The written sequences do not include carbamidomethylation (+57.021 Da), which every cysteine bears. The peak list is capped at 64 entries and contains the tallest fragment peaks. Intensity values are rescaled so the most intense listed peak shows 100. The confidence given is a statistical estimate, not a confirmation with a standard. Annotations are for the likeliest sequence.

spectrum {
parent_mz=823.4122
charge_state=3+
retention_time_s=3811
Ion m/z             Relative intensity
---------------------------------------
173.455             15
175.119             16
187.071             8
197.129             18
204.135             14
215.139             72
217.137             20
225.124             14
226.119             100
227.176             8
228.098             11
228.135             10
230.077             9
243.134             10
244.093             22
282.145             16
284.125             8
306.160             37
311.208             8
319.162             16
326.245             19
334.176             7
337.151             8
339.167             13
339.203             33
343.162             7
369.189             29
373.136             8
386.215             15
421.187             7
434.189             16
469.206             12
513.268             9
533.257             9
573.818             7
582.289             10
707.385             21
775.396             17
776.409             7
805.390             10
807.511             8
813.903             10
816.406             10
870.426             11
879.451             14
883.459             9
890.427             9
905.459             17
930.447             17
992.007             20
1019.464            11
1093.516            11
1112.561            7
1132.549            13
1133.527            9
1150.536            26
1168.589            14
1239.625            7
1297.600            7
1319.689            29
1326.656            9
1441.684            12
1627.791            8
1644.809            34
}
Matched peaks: y2 = 204.135, y3 = 319.162, y4 = 434.189, y5 = 533.257, y7 = 775.396, y8 = 890.427, y9 = 1019.464, y10 = 1132.549, y15 = 1644.809, y16++ = 879.451, y18++ = 992.007, b2 = 243.134, y15-NH3 = 1627.791, y15-H2O++ = 813.903, b2-H2O = 225.124, b3-H2O = 282.145, b4-H2O = 339.167, a2 = 215.139, internal IGG = 228.135, internal GGE = 244.093, internal GEP = 284.125, internal PQI = 339.203, internal PGETK = 513.268
Best match: EIGGEPQIPGETKIEDNKVDDGK (prob. 0.99)
Molecular formula: C104H170N28O41 | Monoisotopic mass: 2467.2078 Da | Precursor mass error: +2.8 ppm | Cleavages seen: 12 of 22 | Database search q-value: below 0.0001 | Taxon: Fusobacterium nucleatum | Neutral mass: 2467.215 Da | Residues the ladder does not order: E1-I2, G3-E5, P6-Q7, P9-K13, N17-K18, G22-K23

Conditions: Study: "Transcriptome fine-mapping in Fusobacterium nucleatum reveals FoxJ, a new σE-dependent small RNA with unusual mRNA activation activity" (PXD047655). The sample originates from Fusobacterium nucleatum subsp. nucleatum ATCC 23726. Sample details: strain: ATCC 23726; material: cells; genome: NZ_CP028109.1. Protease for the digest: trypsin. Measured on Orbitrap Fusion (HCD).